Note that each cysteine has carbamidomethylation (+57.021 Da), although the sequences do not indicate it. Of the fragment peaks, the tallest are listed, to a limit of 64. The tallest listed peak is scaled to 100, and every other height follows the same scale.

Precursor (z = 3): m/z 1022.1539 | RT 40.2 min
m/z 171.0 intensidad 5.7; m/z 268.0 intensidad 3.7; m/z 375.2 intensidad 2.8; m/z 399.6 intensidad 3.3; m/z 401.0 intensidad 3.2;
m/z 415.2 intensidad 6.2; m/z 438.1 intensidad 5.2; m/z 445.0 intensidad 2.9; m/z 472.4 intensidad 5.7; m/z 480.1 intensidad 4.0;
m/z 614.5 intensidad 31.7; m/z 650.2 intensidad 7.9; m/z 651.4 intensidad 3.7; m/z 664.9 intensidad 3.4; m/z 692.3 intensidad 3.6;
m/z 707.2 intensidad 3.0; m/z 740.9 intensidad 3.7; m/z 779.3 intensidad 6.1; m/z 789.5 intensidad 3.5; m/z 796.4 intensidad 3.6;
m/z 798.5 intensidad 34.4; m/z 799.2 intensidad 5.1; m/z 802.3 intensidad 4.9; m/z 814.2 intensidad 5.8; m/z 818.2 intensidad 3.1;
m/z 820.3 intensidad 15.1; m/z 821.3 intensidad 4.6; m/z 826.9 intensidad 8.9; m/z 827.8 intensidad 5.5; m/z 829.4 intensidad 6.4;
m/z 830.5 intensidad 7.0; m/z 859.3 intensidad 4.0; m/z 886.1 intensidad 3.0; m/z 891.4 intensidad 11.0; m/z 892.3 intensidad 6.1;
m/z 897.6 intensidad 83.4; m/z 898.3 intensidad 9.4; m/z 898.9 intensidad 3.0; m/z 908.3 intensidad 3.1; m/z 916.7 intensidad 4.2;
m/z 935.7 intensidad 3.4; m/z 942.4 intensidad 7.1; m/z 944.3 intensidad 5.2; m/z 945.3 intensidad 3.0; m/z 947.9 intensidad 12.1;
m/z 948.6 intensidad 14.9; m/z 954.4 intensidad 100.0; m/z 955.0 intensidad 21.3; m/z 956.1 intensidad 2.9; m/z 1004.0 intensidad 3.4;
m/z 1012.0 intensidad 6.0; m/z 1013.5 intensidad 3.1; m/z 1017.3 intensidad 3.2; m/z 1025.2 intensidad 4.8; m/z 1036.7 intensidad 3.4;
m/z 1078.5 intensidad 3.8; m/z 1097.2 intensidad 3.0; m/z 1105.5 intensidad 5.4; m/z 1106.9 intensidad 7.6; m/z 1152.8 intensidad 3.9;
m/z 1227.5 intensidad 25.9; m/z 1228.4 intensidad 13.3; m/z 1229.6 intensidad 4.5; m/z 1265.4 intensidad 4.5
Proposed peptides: {"GFP[Oxidation]GPP[Oxidation]GP[Oxidation]DGLPGSMGPP[Oxidation]GTPSVDHGFLVTR": "doubtful, 25%", "GFP[Oxidation]GPP[Oxidation]GPDGLP[Oxidation]GSMGP[Oxidation]PGTPSVDHGFLVTR": "doubtful, 10%"}
Observed mass: 3063.440 Da
Peak annotations (top candidate): 692.3: y6; 829.4: y7 +H; 944.3: y8 +D; 1227.5: y11 +PSV; 614.5: y11(2+); 798.5: y15(2+); 826.9: y16(2+) +G; 897.6: y27(3+); 954.4: y29(3+) +P[Oxidation]G; 472.4: b5; 891.4: y27-H2O(3+); 948.6: y29-NH3(3+) or y29-H2O(3+); 945.3: y8 M+1; 1228.4: y11 M+1

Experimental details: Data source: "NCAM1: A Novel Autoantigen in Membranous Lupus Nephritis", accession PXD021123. Sample origin: Homo sapiens. Recorded for this sample: material: frozen kidney biopsy tissue; extract: IgG co-immunoprecipitation (protein G beads). Proteins were digested with trypsin. Fragmentation by HCD; spectra measured on Orbitrap Fusion Lumos. Fragments were measured at unit resolution, so match them within 0.5 m/z.